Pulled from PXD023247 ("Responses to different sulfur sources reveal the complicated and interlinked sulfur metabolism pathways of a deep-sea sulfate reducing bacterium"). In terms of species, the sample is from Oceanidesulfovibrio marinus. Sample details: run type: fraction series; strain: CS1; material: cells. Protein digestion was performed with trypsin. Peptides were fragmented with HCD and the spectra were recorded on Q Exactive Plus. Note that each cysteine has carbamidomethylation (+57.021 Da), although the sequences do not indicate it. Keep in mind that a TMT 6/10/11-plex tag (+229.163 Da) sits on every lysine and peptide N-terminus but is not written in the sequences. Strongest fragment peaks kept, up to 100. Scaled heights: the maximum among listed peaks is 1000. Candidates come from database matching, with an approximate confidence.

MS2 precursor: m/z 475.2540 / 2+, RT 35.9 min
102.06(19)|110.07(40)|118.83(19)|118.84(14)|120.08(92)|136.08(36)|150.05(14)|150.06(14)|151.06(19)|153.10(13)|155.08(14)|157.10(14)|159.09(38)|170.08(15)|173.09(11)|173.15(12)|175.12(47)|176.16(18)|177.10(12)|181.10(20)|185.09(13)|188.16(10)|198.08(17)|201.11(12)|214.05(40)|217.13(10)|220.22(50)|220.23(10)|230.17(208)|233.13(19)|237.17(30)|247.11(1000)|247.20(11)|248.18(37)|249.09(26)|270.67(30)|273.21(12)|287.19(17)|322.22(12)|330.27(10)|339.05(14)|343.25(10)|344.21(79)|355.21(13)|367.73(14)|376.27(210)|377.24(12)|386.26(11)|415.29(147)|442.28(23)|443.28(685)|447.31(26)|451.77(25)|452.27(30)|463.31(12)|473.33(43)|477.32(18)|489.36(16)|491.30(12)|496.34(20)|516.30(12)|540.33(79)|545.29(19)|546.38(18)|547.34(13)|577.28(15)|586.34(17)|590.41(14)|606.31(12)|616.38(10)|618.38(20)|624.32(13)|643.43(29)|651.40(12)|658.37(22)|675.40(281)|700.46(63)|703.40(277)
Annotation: 150.06 = y1 +M, 247.11 = y2 +P, 287.19 = b1 +G, 344.21 = b2 +G, 443.28 = b3 +V, 540.33 = b4 +P, 703.40 = b5 +Y, 415.29 = a3, 675.40 = a5, 157.10 = internal GV, 136.08 = imm(Y), 230.17 = cleaved tag
Candidate: GGVPYPM [very strong]
Modified residues: only the fixed ones
Mass error: -0.8 ppm
Backbone bonds with an ion: 6 of 6
Measured neutral mass: 948.493 Da
Order not fixed by the main ion series: none